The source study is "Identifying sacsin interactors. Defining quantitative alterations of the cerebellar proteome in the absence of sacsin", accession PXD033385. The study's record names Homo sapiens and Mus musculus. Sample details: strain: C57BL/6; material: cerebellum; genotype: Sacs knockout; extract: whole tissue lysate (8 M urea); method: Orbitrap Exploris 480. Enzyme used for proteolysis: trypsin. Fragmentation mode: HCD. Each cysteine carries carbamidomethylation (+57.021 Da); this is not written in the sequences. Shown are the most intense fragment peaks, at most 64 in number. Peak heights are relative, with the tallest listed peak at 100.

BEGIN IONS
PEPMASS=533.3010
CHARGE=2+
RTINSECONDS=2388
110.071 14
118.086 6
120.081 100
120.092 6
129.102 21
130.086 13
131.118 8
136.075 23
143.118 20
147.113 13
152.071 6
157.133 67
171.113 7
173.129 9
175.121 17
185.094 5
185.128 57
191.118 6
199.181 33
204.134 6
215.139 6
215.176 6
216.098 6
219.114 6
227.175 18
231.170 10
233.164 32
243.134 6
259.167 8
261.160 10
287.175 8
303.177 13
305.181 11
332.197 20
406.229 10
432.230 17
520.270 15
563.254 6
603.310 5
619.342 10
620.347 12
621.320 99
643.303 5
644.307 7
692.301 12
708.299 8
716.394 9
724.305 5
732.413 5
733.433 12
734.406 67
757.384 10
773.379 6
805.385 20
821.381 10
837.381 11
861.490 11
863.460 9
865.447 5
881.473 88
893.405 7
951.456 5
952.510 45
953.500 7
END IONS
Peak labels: [(147.11, "y1 +K"), (204.13, "y2 +G"), (305.18, "y3 +T"), (406.23, "y4 +T"), (520.27, "y5 +N"), (621.32, "y6 +T"), (734.41, "y7 +L"), (881.47, "y8 +F"), (952.51, "y9 +A"), (185.13, "b2 +LA"), (332.20, "b3 +F"), (129.10, "y1-H2O"), (130.09, "y1-NH3"), (603.31, "y6-H2O"), (716.39, "y7-H2O"), (863.46, "y8-H2O"), (432.23, "y8-H2O++"), (157.13, "a2"), (191.12, "AF-CO internal"), (215.14, "LT internal"), (216.10, "TN internal"), (219.11, "AF internal"), (233.16, "FL-CO internal"), (261.16, "FL internal"), (120.08, "immonium F")]
Suggested sequence: LAFLTNTTGK - 0.99
Modified residues: none | Chemical formula: C48H80N12O15 | Calculated mass: 1064.5866 Da | Share of listed intensity explained: 65% | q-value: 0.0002 | Precursor neutral mass: 1064.587 Da